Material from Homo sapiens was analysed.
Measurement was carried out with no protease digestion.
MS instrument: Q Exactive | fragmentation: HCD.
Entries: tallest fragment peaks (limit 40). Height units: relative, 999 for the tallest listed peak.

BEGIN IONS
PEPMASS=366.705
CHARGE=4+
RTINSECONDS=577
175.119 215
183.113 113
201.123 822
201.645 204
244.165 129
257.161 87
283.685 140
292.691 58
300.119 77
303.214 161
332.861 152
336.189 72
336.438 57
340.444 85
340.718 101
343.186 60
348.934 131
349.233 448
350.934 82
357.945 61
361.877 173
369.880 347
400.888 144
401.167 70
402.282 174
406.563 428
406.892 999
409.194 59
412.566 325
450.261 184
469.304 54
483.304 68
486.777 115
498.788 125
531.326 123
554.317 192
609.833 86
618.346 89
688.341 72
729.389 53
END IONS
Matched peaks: y1 +R 175.119, y2 +K 303.214, y3 +V 402.282, y3++ 201.645, y4 +E 531.326, y8++ 554.317, y8+++ 369.880, y9++ +Q 618.346, y9+++ 412.566, y10+++ +L 450.261, y4-H2O++ 257.161, y9-NH3++ 609.833, a2 201.123
Proposed sequence: DLQYREKEVKR
Conf.: confident, 99%
Mods: none
Chemical formula: C63H106N20O20
Matched intensity: 42%
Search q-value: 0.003
Protein: E3 ubiquitin-protein ligase RNF213 (RNF213, Q63HN8)
Location: 578-588
Measured neutral mass: 1462.791 Da